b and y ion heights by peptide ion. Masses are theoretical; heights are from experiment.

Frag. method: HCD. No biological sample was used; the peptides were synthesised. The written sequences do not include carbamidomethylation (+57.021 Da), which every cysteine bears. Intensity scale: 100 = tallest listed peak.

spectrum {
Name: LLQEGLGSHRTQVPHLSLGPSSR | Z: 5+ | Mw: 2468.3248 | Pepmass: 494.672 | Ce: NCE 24
Peak m/z	height	annotation
175.1190	3	y1
223.6215	72	y4²⁺
227.1754	100	b2
252.1323	21	y5²⁺
262.1510	9	y2
308.6743	8	y6²⁺
349.1830	42	y3
352.1903	3	y7²⁺
355.2340	12	b3
408.7323	9	y8²⁺
446.2358	60	y4
460.2528	4	y13³⁺
468.2509	3	b9²⁺
473.9283	4	b13³⁺
484.2766	5	b4
503.2572	71	y5
506.2792	2	b14³⁺
512.2864	3	y14³⁺
525.7881	16	y10²⁺
541.2980	16	b5
546.3015	6	b10²⁺
551.9655	36	b15³⁺
586.9835	12	y16³⁺
589.6602	6	b16³⁺
605.9906	88	y17³⁺
616.3413	27	y6
618.6709	26	b17³⁺
643.6853	7	y18³⁺
656.3655	3	b18³⁺
662.6924	44	y19³⁺
675.3727	38	b19³⁺
703.3734	30	y7
705.7067	44	y20³⁺
710.3888	2	b13²⁺
748.3928	5	y21³⁺
816.4574	4	y8
827.4446	5	b15²⁺
}

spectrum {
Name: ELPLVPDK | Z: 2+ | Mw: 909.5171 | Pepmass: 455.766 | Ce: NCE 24
Peak m/z	height	annotation
147.1128	2	y1
243.1339	9	b2
262.1397	1	y2
334.7025	100	y6²⁺
340.1867	1	b3
359.1925	29	y3
391.2445	1	y7²⁺
453.2708	1	b4
458.2609	9	y4
552.3392	1	b5
571.3450	5	y5
668.3978	45	y6
}

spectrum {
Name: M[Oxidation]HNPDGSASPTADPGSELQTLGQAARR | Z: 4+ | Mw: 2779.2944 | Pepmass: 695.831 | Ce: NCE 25
Peak m/z	height	annotation
175.1190	1	y1
201.1225	1	y5³⁺
285.1016	6	b2
306.1158	1	b5²⁺
334.6265	1	b6²⁺
378.1425	4	b7²⁺
399.1445	11	b3
413.6610	10	b8²⁺
457.1771	20	b9²⁺
495.2707	16	y14³⁺
496.1973	1	b4
500.7859	1	y9²⁺
505.7035	2	b10²⁺
533.6130	2	y15³⁺
556.2273	3	b11²⁺
557.3280	1	y10²⁺
590.9746	1	y17³⁺
591.7458	1	b12²⁺
611.2242	3	b5
621.8493	1	y11²⁺
623.3256	100	y18³⁺
649.2593	3	b13²⁺
652.3362	19	y19³⁺
665.3653	1	y12²⁺
668.2457	3	b6
693.8760	4	y13²⁺
742.4024	82	y14²⁺
755.2777	6	b7
794.7263	1	y24³⁺
799.9159	21	y15²⁺
826.3148	16	b8
835.4344	18	y16²⁺
885.9583	15	y17²⁺
913.3469	23	b9
934.4847	59	y18²⁺
978.0007	8	y19²⁺
1013.5192	1	y20²⁺
1297.5114	1	b13
}

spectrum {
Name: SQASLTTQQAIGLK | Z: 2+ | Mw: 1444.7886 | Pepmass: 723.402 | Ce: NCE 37
Peak m/z	height	annotation
147.1128	15	y1
216.0979	100	b2
260.1969	5	y2
287.1350	27	b3
317.2183	28	y3
374.1670	4	b4
430.3024	22	y4
501.3395	15	y5
629.3981	10	y6
757.4567	9	y7
858.5043	16	y8
959.5520	24	y9
1072.6361	10	y10
1159.6681	11	y11
1230.7052	14	y12
}

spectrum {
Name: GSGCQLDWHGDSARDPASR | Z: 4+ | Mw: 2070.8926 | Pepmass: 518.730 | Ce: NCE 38
Peak m/z	height	annotation
145.0608	13	b2
175.1190	10	y1
202.0822	1	b3
215.6241	1	y4²⁺
262.1510	1	y2
333.1881	1	y3
351.1881	1	y6²⁺
362.1129	1	b4
386.7067	1	y7²⁺
390.1866	27	y11³⁺
430.2408	100	y4
452.2131	14	y12³⁺
487.7361	5	y9²⁺
490.5554	9	y13³⁺
516.2469	53	y10²⁺
528.2501	9	y14³⁺
545.2678	3	y5
570.9363	1	y15³⁺
584.7763	34	y11²⁺
603.2555	3	b6
624.2798	2	y16³⁺
633.2676	3	b18³⁺
643.2870	1	y17³⁺
677.8160	21	y12²⁺
735.3295	16	y13²⁺
791.8715	8	y14²⁺
855.9008	3	y15²⁺
859.4380	1	y8
1041.4207	2	b9
}

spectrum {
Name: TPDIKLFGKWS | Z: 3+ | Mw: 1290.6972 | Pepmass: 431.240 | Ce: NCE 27
Peak m/z	height	annotation
106.0499	7	y1
199.1077	10	b2
278.1605	1	b5²⁺
292.1292	18	y2
312.6606	6	y5²⁺
314.1347	12	b3
334.7025	3	b6²⁺
369.2027	4	y6²⁺
408.2367	1	b7²⁺
420.2242	4	y3
427.2187	6	b4
433.2502	13	y7²⁺
477.2456	26	y4
489.7922	27	y8²⁺
500.7949	2	b9²⁺
547.3057	58	y9²⁺
555.3137	4	b5
593.8346	2	b10²⁺
595.8320	100	y10²⁺
624.3140	30	y5
668.3978	2	b6
737.3981	15	y6
865.4930	7	y7
872.4876	1	b8
978.5771	3	y8
1000.5826	1	b9
1093.6040	2	y9
}

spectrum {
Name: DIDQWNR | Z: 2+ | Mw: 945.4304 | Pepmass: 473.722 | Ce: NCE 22
Peak m/z	height	annotation
175.1190	3	y1
229.1183	30	b2
289.1619	8	y2
302.1535	1	y4²⁺
344.1452	6	b3
359.6670	7	y5²⁺
416.2090	2	y6²⁺
472.2038	3	b4
475.2412	21	y3
603.2997	17	y4
658.2831	2	b5
718.3267	100	y5
772.3260	1	b6
}

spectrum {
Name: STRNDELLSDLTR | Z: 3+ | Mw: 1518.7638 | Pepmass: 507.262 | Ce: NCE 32
Peak m/z	height	annotation
175.1190	10	y1
189.0870	1	b2
276.1666	6	y2
287.6326	1	b5²⁺
296.1585	2	y5²⁺
345.1881	2	b3
352.1539	3	b6²⁺
352.7005	1	y6²⁺
389.2507	28	y3
408.6960	2	b7²⁺
504.2776	23	y4
574.2579	14	b5
591.3097	100	y5
703.3005	54	b6
704.3937	32	y6
816.3846	46	b7
929.4687	4	b8
}